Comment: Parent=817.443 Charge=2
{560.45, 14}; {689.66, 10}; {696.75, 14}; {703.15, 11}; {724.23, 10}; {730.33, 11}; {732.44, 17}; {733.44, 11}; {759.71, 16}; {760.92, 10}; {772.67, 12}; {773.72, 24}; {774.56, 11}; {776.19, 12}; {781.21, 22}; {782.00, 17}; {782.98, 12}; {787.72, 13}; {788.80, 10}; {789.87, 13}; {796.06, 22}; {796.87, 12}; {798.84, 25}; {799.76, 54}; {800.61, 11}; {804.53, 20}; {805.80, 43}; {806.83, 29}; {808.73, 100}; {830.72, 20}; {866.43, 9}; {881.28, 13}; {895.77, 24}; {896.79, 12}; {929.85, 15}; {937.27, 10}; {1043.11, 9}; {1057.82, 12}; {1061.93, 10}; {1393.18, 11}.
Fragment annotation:
759.71	y7
830.72	y8 +A
929.85	y9 +V
1057.82	y10 +Q
1393.18	y13 +GMF
804.53	b7
560.45	b5-NH3
787.72	b7-NH3
808.73	parent-H2O++
Candidates:
#1 QLGMFQVAAEILSAR [90%]
Modified residues: none | Chemical formula: C72H120N20O21S | Calculated monoisotopic mass: 1632.8658 Da | Intensity explained: 30% | Cleavages seen: 5 of 14 | From protein: Seipin (SELMODRAFT_444563, D8SB48) | Protein's organism: Selaginella moellendorffii | Measured neutral mass: 1632.871 Da

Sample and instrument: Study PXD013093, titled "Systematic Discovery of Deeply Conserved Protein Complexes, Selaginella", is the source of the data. Sampled organism(s): Selaginella moellendorffii. The sample: run type: fraction series; material: green tissue; extract: native protein extract, size exclusion chromatography; fraction: SEC fraction 06. Proteins were digested with trypsin. MS instrument: Orbitrap Fusion Lumos. Fragments were measured at unit resolution, so match them within 0.5 m/z.